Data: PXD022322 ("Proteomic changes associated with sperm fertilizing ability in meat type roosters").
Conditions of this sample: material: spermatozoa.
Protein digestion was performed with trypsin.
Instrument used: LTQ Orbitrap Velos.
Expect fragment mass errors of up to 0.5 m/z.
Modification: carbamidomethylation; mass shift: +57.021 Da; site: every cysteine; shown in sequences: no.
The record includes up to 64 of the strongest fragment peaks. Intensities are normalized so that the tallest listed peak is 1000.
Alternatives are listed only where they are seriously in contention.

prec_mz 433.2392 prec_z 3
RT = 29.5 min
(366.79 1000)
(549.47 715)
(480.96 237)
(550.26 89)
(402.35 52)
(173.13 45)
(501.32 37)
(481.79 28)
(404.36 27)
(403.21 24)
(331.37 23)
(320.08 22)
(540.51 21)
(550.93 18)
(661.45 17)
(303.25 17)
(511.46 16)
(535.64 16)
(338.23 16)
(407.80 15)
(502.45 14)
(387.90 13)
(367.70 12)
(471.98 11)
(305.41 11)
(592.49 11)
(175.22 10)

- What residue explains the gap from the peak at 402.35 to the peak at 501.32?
  Delta = 98.97; match: valine (V) (residue mass 99.07).

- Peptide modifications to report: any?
  Negative.

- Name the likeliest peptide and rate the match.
  SIHDALCVVKR
Confidence: 99%
Runners-up: nothing close

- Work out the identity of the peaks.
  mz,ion
173.13,a2
331.37,y5++
366.79,y9+++
402.35,y3
404.36,y10+++
480.96,y8++
501.32,y4
502.45,y4 iso1
540.51,y9-H2O++
549.47,y9++
661.45,y5

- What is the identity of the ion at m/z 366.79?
  At m/z 366.79 the ion is y9+++, which denotes the last 9 residues (HDALCVVKR), charge 3+.

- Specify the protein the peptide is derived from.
  T-complex protein 1 subunit alpha (TCP1, Q5ZMG9), residues 394 to 404.